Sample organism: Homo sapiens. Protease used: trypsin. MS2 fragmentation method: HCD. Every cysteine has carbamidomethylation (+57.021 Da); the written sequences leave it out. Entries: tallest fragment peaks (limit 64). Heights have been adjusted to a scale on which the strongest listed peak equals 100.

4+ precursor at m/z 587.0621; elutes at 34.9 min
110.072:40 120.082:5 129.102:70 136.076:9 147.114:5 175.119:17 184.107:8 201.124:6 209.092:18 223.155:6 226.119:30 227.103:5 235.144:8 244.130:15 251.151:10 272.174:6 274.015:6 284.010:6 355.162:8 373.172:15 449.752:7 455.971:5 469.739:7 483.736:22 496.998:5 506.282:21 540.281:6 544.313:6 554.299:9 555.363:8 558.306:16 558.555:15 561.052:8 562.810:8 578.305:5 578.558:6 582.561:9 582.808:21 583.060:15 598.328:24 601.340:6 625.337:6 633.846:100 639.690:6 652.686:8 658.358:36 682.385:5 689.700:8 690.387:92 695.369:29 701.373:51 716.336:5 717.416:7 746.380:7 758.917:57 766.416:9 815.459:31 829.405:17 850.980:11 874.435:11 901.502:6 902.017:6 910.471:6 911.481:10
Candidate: DKEGNTALHLAAGRGHMAVLQR (secure)
Mods: none | Calculated mass: 2344.2182 Da | Intensity explained: 71% | Cleavages seen: 14 of 21 | From protein: Ankyrin repeat and death domain-containing protein 1A (ANKDD1A, Q495B1) | Neutral mass: 2344.219 Da | Residues whose order the peaks leave open: G4-N5, G13-R14, H16-Q21
Ions assigned:
  110.072 immonium H
  175.119 y1
  223.155 LH-CO internal
  226.119 b2-H2O
  227.103 b2-NH3
  244.130 b2
  251.151 LH internal
  355.162 b3-H2O
  373.172 b3
  483.736 b9++
  506.282 y14+++
  540.281 b10++
  554.299 y10-NH3++
  558.306 y21++++
  558.555 y21++++ 13C
  562.810 y10++
  582.561 precursor-H2O++++
  582.808 precursor-NH3++++
  583.060 precursor-NH3++++ 13C
  598.328 y11++
  601.340 y17+++
  625.337 y12-NH3++
  633.846 y12++
  658.358 y19+++
  690.387 y13++
  701.373 y20+++
  746.380 b15++
  758.917 y14++
  815.459 y15++
  829.405 b8
  850.980 y16++
  901.502 y17++
  911.481 y8